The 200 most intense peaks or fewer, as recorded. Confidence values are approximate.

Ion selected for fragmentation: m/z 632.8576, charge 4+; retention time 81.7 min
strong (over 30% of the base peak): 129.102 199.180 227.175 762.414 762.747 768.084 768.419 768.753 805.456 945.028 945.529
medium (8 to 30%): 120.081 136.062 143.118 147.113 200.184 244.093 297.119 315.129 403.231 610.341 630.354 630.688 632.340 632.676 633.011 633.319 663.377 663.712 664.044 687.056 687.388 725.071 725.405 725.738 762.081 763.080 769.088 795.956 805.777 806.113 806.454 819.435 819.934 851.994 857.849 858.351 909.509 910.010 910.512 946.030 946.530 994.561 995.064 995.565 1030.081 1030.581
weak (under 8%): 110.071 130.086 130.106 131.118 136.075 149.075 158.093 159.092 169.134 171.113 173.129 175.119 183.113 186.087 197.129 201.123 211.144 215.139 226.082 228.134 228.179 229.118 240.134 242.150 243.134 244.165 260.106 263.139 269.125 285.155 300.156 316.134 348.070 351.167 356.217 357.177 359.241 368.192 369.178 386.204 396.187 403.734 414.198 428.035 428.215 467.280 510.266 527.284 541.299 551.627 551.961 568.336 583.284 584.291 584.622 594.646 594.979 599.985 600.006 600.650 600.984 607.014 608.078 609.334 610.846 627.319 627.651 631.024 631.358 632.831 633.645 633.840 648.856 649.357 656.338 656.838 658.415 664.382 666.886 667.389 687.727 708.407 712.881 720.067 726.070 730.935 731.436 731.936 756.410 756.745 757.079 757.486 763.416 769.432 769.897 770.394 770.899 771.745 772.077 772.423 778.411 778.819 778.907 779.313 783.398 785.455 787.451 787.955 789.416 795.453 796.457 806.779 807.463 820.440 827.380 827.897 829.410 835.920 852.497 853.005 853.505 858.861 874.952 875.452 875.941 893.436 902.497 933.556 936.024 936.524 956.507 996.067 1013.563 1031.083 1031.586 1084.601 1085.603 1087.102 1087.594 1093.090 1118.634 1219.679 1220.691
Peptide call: IIENAVADLEKITGQKPVVTYAR
Match probability: 99%
Theoretical neutral mass: 2527.4010 Da
Error: +0.1 ppm
Cleavages seen: 19 of 22
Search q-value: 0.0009
Species: Pseudomonas aeruginosa
Observed mass: 2527.401 Da
Stretches of unproven order: G14-Q15, T20-A22
Peak annotations:
136.08  immonium Y
143.12  AV-CO internal
158.09  y1-NH3
169.13  PV-CO internal
171.11  AV internal
173.13  VT-CO internal
175.12  y1
183.11  VT-H2O internal
186.09  NA internal
197.13  PV internal
199.18  a2
200.18  a2 M+1
201.12  VT internal
215.14  IT internal
226.08  EN-H2O internal
227.18  b2
228.18  b2 M+1
229.12  DL internal
242.15  AVA internal
243.13  IE internal
244.09  EN internal
285.16  NAV internal
297.12  ENA-H2O internal
300.16  ADL internal
315.13  ENA internal
316.13  ENA internal M+1
356.22  b3
357.18  IEN internal
403.23  y7++
403.73  y7++ M+1
414.20  ENAV internal
428.22  IENA internal
467.28  y8++
510.27  y4
541.30  b5
568.34  y15+++
609.33  y5
610.34  y11++
610.85  y11++ M+1
630.35  y17+++
630.69  y17+++ M+1
631.02  y17+++ M+2
631.36  y17+++ M+3
663.38  y18+++
663.71  y18+++ M+1
664.04  y18+++ M+2
664.38  y18+++ M+3
666.89  y12++
687.06  y19+++
687.39  y19+++ M+1
687.73  y19+++ M+2
708.41  y6
725.07  y20+++
725.41  y20+++ M+1
725.74  y20+++ M+2
726.07  y20+++ M+3
730.94  y13++
731.44  y13++ M+1
731.94  y13++ M+2
768.08  y21+++
768.42  y21+++ M+1
768.75  y21+++ M+2
769.09  y21+++ M+3
787.45  y7-H2O
795.45  y14++
795.96  y14++ M+1
796.46  y14++ M+2
805.46  y7
805.78  y22+++
806.11  y22+++ M+1
806.45  y22+++ M+2
851.99  y15++
852.50  y15++ M+1
853.01  y15++ M+2
853.51  y15++ M+3
902.50  b17-NH3++
909.51  y16++
910.01  y16++ M+1
910.51  y16++ M+2
933.56  y8
936.02  y17-H2O++
936.52  y17-H2O++ M+1
945.03  y17++
945.53  y17++ M+1
946.03  y17++ M+2
946.53  y17++ M+3
994.56  y18++
995.06  y18++ M+1
995.57  y18++ M+2
996.07  y18++ M+3
1030.08  y19++
1030.58  y19++ M+1
1031.08  y19++ M+2
1031.59  y19++ M+3
1087.10  y20++
1087.59  y20++ M+1
1118.63  y10
1219.68  y11
1220.69  y11 M+1

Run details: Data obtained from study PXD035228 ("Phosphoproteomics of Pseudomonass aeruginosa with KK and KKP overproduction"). The sample was taken from Pseudomonas aeruginosa PAO1. Recorded for this sample: strain: PAO1; genotype: overexpression of pfkA-pfkB-pfpC (KKP) from pHERD20T; treatment: L-arabinose induction; medium: LB with ampicillin. The digestion used trypsin. The measurements used Q Exactive HF as the mass spectrometer and HCD for fragmentation.